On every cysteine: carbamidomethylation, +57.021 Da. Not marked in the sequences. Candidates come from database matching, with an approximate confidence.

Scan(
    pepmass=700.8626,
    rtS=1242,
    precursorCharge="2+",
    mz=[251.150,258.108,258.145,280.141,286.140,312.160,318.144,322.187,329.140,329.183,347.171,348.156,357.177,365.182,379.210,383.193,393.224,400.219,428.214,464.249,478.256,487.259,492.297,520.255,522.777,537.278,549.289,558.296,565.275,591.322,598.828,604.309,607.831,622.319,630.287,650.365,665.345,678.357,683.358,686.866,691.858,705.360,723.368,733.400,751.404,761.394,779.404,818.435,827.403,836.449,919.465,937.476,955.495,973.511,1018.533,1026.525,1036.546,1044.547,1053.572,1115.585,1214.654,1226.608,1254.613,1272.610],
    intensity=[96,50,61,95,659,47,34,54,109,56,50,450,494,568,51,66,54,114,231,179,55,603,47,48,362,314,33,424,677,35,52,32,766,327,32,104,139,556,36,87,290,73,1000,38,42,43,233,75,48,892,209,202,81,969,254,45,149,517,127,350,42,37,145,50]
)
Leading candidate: ADVAAHITGTVW(diox)K
Confidence: 0.90
Modified residues: dioxidation on W12
Molecular formula: C62H97N17O20
Calculated mass: 1399.7096 Da
Error: +0.8 ppm
Explained intensity: 93%
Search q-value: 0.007
Source protein: Biotin/lipoic acid binding domain protein (MXAN_5594, Q1D0U0)
Position in protein: 2-14
Organism: Myxococcus xanthus
Ion assignments: internal HI 251.150, a3 258.145, internal AAH 280.141, b3 286.140, internal VW(diox) 318.144, internal AHI 322.187, a4 329.183, y2-H2O 347.171, y2-NH3 348.156, b4 357.177, y2 365.182, internal VAAH 379.210, internal AAHI 393.224, a5 400.219, b5 428.214, y3 464.249, y8-H2O 2+ 478.256, y8 2+ 487.259, y9 2+ 522.777, a6 537.278, y10-H2O 2+ 549.289, y10 2+ 558.296, b6 565.275, y11-H2O 2+ 598.828, y5-H2O 604.309, y11 2+ 607.831, y5 622.319, a7 650.365, y12 2+ 665.345, b7 678.357, parent-H2O 2+ 691.858, y6-H2O 705.360, y6 723.368, b8-H2O 761.394, b8 779.404, y7-H2O 818.435, y7 836.449, b10-H2O 919.465, b10 937.476, y8-H2O 955.495, y8 973.511, b11-H2O 1018.533, b11 1036.546, y9 1044.547, y10 1115.585, y11 1214.654, b12 1254.613

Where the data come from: The sample was prepared from Myxococcus xanthus DK 1622. Conditions of this sample: strain: DK1622 background; material: cells. Protease: trypsin. Acquisition details: instrument Orbitrap Exploris 480, fragmentation HCD.